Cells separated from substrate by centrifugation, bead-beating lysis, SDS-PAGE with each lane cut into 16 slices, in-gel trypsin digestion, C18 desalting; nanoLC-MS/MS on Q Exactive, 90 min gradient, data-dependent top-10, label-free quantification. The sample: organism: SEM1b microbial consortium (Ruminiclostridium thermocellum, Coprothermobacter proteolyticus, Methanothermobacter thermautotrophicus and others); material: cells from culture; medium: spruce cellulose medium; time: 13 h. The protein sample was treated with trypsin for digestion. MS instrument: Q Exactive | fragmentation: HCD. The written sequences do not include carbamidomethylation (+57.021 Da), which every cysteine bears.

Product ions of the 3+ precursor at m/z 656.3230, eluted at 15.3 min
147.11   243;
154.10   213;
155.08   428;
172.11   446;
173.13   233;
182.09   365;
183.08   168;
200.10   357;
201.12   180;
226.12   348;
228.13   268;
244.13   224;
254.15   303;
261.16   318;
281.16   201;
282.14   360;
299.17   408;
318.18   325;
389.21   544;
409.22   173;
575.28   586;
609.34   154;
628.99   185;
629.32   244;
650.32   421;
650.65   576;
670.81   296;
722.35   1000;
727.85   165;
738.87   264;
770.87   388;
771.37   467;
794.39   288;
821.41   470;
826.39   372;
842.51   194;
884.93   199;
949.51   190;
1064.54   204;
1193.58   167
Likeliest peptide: QAVQSIM(ox)EDKVFGEAGNK [secure]
Formula: C83H135N23O30S
Mass error: +0.3 ppm
Backbone bonds with an ion: 14 of 17
Protein: Phosphoribosylamine--glycine ligase (purD, A3DEU8)
Residues: 164-181
Order not shown by the fragments: Q1-A2, S5-I6, G13-E14
Marked peaks:
| m/z | ion |
|---|---|
| 147.11 | y1 |
| 172.11 | a2 |
| 173.13 | int(SI-CO) |
| 182.09 | b2-H2O |
| 183.08 | b2-NH3 |
| 200.10 | b2 |
| 201.12 | int(SI) |
| 228.13 | int(VQ) |
| 244.13 | y2-NH3 |
| 261.16 | y2 |
| 281.16 | b3-H2O |
| 282.14 | b3-NH3 |
| 299.17 | b3 |
| 318.18 | y3 |
| 389.21 | y4 |
| 409.22 | b4-H2O |
| 575.28 | y6 |
| 609.34 | b6-H2O |
| 650.32 | precursor-H2O^3+ |
| 650.65 | precursor-NH3^3+ |
| 670.81 | y12^2+ |
| 722.35 | y7 |
| 738.87 | y14-CH4SO^2+ |
| 770.87 | y14^2+ |
| 771.37 | y14^2+ 13C |
| 821.41 | y8 |
| 826.39 | y15-NH3^2+ |
| 949.51 | y9 |
| 1064.54 | y10 |
| 1193.58 | y11 |